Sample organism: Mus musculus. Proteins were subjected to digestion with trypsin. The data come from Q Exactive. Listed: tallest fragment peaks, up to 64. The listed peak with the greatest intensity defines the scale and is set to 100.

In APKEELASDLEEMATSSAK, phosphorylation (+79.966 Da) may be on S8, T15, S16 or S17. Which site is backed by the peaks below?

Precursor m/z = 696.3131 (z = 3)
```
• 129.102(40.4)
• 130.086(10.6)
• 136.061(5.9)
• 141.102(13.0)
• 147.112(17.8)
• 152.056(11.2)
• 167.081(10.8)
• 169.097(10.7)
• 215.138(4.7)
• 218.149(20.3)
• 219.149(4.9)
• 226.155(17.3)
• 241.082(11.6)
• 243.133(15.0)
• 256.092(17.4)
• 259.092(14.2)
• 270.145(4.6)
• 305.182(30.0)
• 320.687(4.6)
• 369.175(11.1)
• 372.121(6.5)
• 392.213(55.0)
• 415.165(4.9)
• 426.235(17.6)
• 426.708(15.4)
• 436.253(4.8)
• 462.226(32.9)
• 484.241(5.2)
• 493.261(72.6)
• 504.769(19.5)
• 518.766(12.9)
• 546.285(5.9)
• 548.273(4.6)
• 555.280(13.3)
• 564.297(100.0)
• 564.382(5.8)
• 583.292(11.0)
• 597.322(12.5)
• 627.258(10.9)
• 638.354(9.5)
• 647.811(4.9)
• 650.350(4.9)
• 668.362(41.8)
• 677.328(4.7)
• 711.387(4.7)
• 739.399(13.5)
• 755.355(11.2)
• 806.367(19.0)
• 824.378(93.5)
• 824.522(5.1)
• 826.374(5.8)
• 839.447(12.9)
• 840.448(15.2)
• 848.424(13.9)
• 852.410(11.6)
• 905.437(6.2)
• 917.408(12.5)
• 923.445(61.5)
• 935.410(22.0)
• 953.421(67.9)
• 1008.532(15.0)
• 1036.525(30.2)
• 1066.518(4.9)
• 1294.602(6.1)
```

The location is S8: APKEELAS[+79.9663]DLEEMATSSAK. It is S8, and not T15, that fits y5 at 493.261, y6 at 564.297 and y8 at 824.378. For y5 at 493.261, y6 at 564.297 and y8 at 824.378, S8 gives a match and placement on S16 gives none. Fits S8, not S17: y5 at 493.261, y6 at 564.297 and y8 at 824.378.

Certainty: 99%
Peak assignments:
m/z 129.102: y1-H2O
m/z 130.086: y1-NH3
m/z 141.102: a2
m/z 147.112: y1
m/z 169.097: b2
m/z 215.138: internal EL-CO
m/z 218.149: y2
m/z 226.155: internal PK
m/z 241.082: internal EE-H2O
m/z 243.133: internal EL
m/z 259.092: internal EE
m/z 305.182: y3
m/z 392.213: y4
m/z 426.235: b4
m/z 462.226: b9-H3PO4++
m/z 484.241: internal PKEE
m/z 493.261: y5
m/z 518.766: b10-H3PO4++
m/z 546.285: y6-H2O
m/z 555.280: b5
m/z 564.297: y6
m/z 583.292: b11-H3PO4++
m/z 597.322: internal PKEEL
m/z 647.811: b12-H3PO4++
m/z 650.350: b6-H2O
m/z 668.362: b6
m/z 677.328: y7-H2O
m/z 739.399: b7
m/z 806.367: y8-H2O
m/z 824.378: y8
m/z 923.445: b9-H3PO4
m/z 953.421: y9
m/z 1036.525: b10-H3PO4
m/z 1066.518: y10
m/z 1294.602: b12-H3PO4